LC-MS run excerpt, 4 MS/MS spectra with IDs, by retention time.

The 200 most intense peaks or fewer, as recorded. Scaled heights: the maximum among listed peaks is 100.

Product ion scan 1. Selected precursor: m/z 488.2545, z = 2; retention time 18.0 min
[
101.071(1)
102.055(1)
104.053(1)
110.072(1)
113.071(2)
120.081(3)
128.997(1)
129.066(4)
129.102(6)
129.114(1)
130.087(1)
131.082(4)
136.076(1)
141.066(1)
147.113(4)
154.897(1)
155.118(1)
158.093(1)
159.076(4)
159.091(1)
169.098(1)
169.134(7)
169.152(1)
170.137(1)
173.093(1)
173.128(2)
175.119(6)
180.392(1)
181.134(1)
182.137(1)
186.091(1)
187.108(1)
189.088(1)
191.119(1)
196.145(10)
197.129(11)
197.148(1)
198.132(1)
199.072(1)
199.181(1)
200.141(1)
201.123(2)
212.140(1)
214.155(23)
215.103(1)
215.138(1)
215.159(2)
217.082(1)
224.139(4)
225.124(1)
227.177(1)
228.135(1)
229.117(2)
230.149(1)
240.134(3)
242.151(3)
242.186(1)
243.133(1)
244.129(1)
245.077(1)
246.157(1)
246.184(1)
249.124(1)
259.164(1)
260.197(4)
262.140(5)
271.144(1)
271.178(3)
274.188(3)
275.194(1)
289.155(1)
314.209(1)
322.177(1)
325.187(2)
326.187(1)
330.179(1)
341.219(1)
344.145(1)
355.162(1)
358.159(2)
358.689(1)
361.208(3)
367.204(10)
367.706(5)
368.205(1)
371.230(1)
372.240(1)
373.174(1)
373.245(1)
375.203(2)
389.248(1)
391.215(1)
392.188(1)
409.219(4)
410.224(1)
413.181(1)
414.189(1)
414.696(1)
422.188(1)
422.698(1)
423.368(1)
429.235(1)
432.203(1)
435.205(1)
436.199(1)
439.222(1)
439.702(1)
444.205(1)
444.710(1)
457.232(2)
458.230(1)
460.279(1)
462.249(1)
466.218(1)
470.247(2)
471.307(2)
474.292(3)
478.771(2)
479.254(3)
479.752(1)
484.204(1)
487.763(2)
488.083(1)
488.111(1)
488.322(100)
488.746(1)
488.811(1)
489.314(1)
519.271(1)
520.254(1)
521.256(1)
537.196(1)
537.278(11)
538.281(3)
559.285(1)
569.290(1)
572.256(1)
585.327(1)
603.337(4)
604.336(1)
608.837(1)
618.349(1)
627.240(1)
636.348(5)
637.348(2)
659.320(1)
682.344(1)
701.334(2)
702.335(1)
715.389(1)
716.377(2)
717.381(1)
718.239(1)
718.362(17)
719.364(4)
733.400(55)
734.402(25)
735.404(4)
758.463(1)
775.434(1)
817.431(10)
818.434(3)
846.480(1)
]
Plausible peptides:
* GTVDEIVDK, 0.99
Modified residues: none; Monoisotopic mass: 974.4920 Da; Precursor error: +2.5 ppm; Bonds covered: 7 of 8
Peak assignments: 147.11 is y1, 262.14 is y2, 361.21 is y3, 474.29 is y4, 603.34 is y5, 718.36 is y6, 817.43 is y7, 409.22 is y7²⁺, 159.08 is b2, 373.17 is b4, 129.10 is y1-H2O, 130.09 is y1-NH3, 244.13 is y2-H2O, 585.33 is y5-H2O, 701.33 is y6-NH3, 141.07 is b2-H2O, 240.13 is b3-H2O, 355.16 is b4-H2O, 484.20 is b5-H2O, 131.08 is a2, 230.15 is a3, 479.25 is p-H2O²⁺, 344.15 is int(VDE), 358.16 is int(DEI), 457.23 is int(VDEI), 102.06 is immonium E, 458.23 is int(VDEI) 13C, 479.75 is p-H2O²⁺ 13C, 604.34 is y5 13C, 702.34 is y6-NH3 13C, 719.36 is y6 13C, 818.43 is y7 13C
Further peaks fit a co-eluting peptide: QIPVQYAR (2+), giving 175.12 is y1, 242.15 is b2, 246.16 is y2, 537.28 is y4, 636.35 is y5, 733.40 is y6, 846.48 is y7

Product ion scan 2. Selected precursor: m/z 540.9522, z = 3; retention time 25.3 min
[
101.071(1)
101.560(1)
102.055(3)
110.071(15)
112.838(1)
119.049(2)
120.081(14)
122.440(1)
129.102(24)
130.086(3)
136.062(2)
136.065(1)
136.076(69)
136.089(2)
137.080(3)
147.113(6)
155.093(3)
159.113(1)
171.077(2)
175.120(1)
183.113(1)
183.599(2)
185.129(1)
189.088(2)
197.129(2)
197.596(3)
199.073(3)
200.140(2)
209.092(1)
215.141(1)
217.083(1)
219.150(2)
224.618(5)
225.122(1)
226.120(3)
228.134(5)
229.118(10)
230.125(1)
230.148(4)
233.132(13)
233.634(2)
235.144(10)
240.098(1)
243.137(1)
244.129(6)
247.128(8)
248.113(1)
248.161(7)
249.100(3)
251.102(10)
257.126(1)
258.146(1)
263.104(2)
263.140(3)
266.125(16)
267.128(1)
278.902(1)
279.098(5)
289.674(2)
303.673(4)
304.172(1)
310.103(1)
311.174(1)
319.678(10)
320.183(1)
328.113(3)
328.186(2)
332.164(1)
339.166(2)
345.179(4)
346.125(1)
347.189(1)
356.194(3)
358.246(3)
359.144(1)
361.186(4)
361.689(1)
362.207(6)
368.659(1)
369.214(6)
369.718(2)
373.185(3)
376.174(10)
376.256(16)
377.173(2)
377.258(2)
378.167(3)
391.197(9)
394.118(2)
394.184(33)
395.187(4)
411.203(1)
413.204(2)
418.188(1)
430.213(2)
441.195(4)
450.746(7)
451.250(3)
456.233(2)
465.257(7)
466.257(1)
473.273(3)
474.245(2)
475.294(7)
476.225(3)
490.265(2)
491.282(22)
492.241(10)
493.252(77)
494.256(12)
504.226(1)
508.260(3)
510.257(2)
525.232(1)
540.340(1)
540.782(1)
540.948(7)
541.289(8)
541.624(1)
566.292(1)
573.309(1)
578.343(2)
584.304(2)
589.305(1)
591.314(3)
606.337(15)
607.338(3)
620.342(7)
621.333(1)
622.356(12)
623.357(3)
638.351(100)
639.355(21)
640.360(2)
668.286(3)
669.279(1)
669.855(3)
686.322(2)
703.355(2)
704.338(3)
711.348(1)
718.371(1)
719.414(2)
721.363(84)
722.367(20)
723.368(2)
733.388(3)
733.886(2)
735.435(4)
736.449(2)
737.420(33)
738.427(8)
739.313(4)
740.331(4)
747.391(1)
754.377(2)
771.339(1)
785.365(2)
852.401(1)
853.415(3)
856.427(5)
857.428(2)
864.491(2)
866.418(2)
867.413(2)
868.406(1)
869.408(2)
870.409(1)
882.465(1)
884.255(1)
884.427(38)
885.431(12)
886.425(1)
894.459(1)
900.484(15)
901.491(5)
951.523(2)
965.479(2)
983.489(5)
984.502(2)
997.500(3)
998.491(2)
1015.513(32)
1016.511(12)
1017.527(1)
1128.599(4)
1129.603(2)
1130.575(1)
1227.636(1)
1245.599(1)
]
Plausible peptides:
* HQQVIDYVFDKTK, 0.99
Modified residues: none; Monoisotopic mass: 1619.8308 Da; Precursor error: +2.5 ppm; Bonds covered: 11 of 12
Peak assignments: 147.11 is y1, 248.16 is y2, 376.26 is y3, 491.28 is y4, 638.35 is y5, 319.68 is y5²⁺, 737.42 is y6, 369.21 is y6²⁺, 900.48 is y7, 450.75 is y7²⁺, 1015.51 is y8, 508.26 is y8²⁺, 1128.60 is y9, 266.13 is b2, 394.18 is b3, 197.60 is b3²⁺, 493.25 is b4, 247.13 is b4²⁺, 606.34 is b5, 303.67 is b5²⁺, 721.36 is b6, 361.19 is b6²⁺, 884.43 is b7, 983.49 is b8, 1245.60 is b10, 129.10 is y1-H2O, 130.09 is y1-NH3, 230.15 is y2-H2O, 358.25 is y3-H2O, 473.27 is y4-H2O, 620.34 is y5-H2O, 719.41 is y6-H2O, 882.47 is y7-H2O, 997.50 is y8-H2O, 998.49 is y8-NH3, 669.86 is y11-NH3²⁺, 733.39 is y12-H2O²⁺, 248.11 is b2-H2O, 249.10 is b2-NH3, 376.17 is b3-H2O, 476.23 is b4-NH3, 589.31 is b5-NH3, 703.36 is b6-H2O, 704.34 is b6-NH3, 866.42 is b7-H2O, 965.48 is b8-H2O, 465.26 is a4, 578.34 is a5, 856.43 is a7, 540.95 is p³⁺, 200.14 is int(QV-CO), 228.13 is int(QV), 229.12 is int(ID), 235.14 is int(YV-CO), 244.13 is int(DK), 251.10 is int(DY-CO), 257.13 is int(QQ), 263.10 is int(FD), 263.14 is int(YV), 279.10 is int(DY), 328.19 is int(VID), 345.18 is int(DKT), 356.19 is int(QQV), 378.17 is int(DYV), 391.20 is int(FDK), 490.27 is int(VFDK), 525.23 is int(DYVF), 101.07 is immonium Q, 110.07 is immonium H, 120.08 is immonium F, 136.08 is immonium Y, 137.08 is immonium Y 13C, 267.13 is b2 13C, 320.18 is y5²⁺ 13C, 361.69 is b6²⁺ 13C, 369.72 is y6²⁺ 13C, 377.26 is y3 13C, 395.19 is b3 13C, 451.25 is y7²⁺ 13C, 466.26 is a4 13C, 494.26 is b4 13C, 607.34 is b5 13C, 639.36 is y5 13C, 640.36 is y5 13C2, 722.37 is b6 13C, 723.37 is b6 13C2, 733.89 is y12-H2O²⁺ 13C, 738.43 is y6 13C, 857.43 is a7 13C, 885.43 is b7 13C, 901.49 is y7 13C, 1016.51 is y8 13C, 1129.60 is y9 13C

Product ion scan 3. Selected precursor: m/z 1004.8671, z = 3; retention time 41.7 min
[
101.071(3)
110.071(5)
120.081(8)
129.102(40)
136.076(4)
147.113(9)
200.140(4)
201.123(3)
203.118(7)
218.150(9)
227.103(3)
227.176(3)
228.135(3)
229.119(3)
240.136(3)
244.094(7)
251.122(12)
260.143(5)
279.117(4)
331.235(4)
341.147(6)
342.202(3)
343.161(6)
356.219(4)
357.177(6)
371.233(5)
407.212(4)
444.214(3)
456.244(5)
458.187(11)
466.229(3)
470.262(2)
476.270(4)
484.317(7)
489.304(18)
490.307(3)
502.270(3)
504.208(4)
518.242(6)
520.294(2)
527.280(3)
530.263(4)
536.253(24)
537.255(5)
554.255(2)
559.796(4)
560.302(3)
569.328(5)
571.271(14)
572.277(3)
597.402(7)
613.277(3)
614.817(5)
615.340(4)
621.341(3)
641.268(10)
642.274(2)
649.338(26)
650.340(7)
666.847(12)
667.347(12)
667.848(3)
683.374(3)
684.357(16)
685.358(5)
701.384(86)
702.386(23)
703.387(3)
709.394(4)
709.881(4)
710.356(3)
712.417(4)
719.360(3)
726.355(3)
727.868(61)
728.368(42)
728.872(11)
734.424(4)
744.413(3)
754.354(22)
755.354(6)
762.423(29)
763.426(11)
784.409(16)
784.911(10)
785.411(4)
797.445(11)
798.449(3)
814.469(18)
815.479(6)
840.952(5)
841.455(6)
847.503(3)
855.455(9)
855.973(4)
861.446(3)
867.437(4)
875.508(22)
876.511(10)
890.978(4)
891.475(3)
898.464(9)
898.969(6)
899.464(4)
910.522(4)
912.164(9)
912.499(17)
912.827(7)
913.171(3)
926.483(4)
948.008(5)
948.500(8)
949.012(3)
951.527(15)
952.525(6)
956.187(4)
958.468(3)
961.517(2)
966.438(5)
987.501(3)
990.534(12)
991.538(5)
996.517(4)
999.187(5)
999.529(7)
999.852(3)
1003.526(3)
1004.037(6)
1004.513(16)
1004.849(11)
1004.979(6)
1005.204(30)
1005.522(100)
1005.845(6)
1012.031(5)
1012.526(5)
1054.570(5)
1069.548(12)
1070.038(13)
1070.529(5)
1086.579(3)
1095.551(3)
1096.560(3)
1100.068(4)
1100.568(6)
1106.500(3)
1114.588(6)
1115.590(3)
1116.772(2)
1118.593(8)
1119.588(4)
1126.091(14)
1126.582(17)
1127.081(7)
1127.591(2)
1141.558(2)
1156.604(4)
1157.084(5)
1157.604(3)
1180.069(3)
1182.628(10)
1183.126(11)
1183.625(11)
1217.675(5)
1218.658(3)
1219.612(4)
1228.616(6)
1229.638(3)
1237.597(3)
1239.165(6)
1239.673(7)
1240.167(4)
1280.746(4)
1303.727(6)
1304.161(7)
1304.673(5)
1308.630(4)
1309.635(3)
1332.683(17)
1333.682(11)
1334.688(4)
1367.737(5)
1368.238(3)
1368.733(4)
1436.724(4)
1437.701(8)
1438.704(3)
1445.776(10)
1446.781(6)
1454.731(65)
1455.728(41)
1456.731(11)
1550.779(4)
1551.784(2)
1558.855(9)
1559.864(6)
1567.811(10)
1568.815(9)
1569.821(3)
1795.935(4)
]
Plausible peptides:
* FMKELLLDQVDILPENYHIPDGTLAK, 0.99
Modified residues: none; Monoisotopic mass: 3011.5678 Da; Precursor error: +3.9 ppm; Bonds covered: 21 of 25
Peak assignments: 147.11 is y1, 218.15 is y2, 331.24 is y3, 489.30 is y5, 701.38 is y7, 814.47 is y8, 951.53 is y9, 476.27 is y9²⁺, 1114.59 is y10, 614.82 is y11²⁺, 1454.73 is y13, 727.87 is y13²⁺, 1567.81 is y14, 784.41 is y14²⁺, 840.95 is y15²⁺, 1795.94 is y16, 898.46 is y16²⁺, 948.01 is y17²⁺, 1012.03 is y18²⁺, 1069.55 is y19²⁺, 1126.09 is y20²⁺, 1182.63 is y21²⁺, 1239.17 is y22²⁺, 1367.74 is y24²⁺, 912.16 is y24³⁺, 279.12 is b2, 407.21 is b3, 536.25 is b4, 649.34 is b5, 762.42 is b6, 875.51 is b7, 990.53 is b8, 1118.59 is b9, 559.80 is b9²⁺, 1332.68 is b11, 666.85 is b11²⁺, 1445.78 is b12, 1558.86 is b13, 1100.07 is b18²⁺, 1156.60 is b19²⁺, 129.10 is y1-H2O, 200.14 is y2-H2O, 201.12 is y2-NH3, 683.37 is y7-H2O, 684.36 is y7-NH3, 797.45 is y8-NH3, 1436.72 is y13-H2O, 1437.70 is y13-NH3, 719.36 is y13-NH3²⁺, 1550.78 is y14-NH3, 518.24 is b4-H2O, 744.41 is b6-H2O, 251.12 is a2, 621.34 is a5, 734.42 is a6, 999.19 is p-NH3³⁺, 227.10 is int(PE), 227.18 is int(LL), 228.14 is int(QV), 229.12 is int(LD), 244.09 is int(DQ), 260.14 is int(MK), 341.15 is int(PEN), 342.20 is int(LLD), 343.16 is int(DQV), 356.22 is int(ELL), 357.18 is int(LDQ), 456.24 is int(LDQV), 458.19 is int(DQVD), 470.26 is int(LLDQ), 484.32 is int(KELL), 502.27 is int(MKEL), 504.21 is int(PENY), 641.27 is int(PENYH), 754.35 is int(PENYHI), 101.07 is immonium Q, 110.07 is immonium H, 120.08 is immonium F, 136.08 is immonium Y, 490.31 is y5 13C, 537.26 is b4 13C, 560.30 is b9²⁺ 13C, 642.27 is int(PENYH) 13C, 650.34 is b5 13C, 667.35 is b11²⁺ 13C, 667.85 is b11²⁺ 13C2, 685.36 is y7-NH3 13C, 702.39 is y7 13C, 703.39 is y7 13C2, 728.37 is y13²⁺ 13C, 728.87 is y13²⁺ 13C2, 755.35 is int(PENYHI) 13C, 763.43 is b6 13C, 784.91 is y14²⁺ 13C, 785.41 is y14²⁺ 13C2, 798.45 is y8-NH3 13C, 815.48 is y8 13C, 841.46 is y15²⁺ 13C, 876.51 is b7 13C, 898.97 is y16²⁺ 13C, 899.46 is y16²⁺ 13C2, 912.50 is y24³⁺ 13C, 912.83 is y24³⁺ 13C2, 952.53 is y9 13C, 991.54 is b8 13C, 999.53 is p-NH3³⁺ 13C, 1012.53 is y18²⁺ 13C, 1100.57 is b18²⁺ 13C, 1115.59 is y10 13C, 1119.59 is b9 13C, 1183.13 is y21²⁺ 13C, 1183.63 is y21²⁺ 13C2, 1239.67 is y22²⁺ 13C, 1240.17 is y22²⁺ 13C2, 1333.68 is b11 13C, 1334.69 is b11 13C2, 1368.24 is y24²⁺ 13C, 1368.73 is y24²⁺ 13C2, 1438.70 is y13-NH3 13C, 1446.78 is b12 13C, 1455.73 is y13 13C, 1456.73 is y13 13C2, 1551.78 is y14-NH3 13C, 1559.86 is b13 13C, 1568.82 is y14 13C, 1569.82 is y14 13C2

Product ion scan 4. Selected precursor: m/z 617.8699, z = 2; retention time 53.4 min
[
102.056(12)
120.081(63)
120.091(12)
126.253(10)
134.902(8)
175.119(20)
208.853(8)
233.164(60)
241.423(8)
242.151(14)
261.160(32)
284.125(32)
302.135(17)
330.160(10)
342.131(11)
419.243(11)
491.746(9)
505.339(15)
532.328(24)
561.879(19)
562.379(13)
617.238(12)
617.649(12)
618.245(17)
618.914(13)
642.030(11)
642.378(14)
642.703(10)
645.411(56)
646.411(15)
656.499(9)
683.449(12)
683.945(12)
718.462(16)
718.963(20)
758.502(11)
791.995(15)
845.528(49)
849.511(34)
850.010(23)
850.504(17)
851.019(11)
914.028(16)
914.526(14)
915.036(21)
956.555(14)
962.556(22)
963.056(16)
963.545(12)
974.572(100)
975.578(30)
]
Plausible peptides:
* FLESILLMLR, 0.90
Modified residues: none; Monoisotopic mass: 1233.7155 Da; Precursor error: +7.9 ppm; Bonds covered: 7 of 9
Peak assignments: 175.12 is y1, 419.24 is y3, 532.33 is y4, 645.41 is y5, 758.50 is y6, 845.53 is y7, 974.57 is y8, 261.16 is b2, 956.56 is y8-H2O, 233.16 is a2, 102.06 is immonium E, 120.08 is immonium F, 646.41 is y5 13C, 975.58 is y8 13C

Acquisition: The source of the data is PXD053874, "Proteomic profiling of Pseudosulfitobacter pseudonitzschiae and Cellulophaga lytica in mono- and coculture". Organisms in this study: Cellulophaga lytica and Pseudosulfitobacter pseudonitzschiae. Sample conditions: material: cells from agar colonies; medium: RMAR agar (1.2% agar). Protease for the digest: trypsin. MS instrument: Orbitrap Exploris 480 | fragmentation: HCD.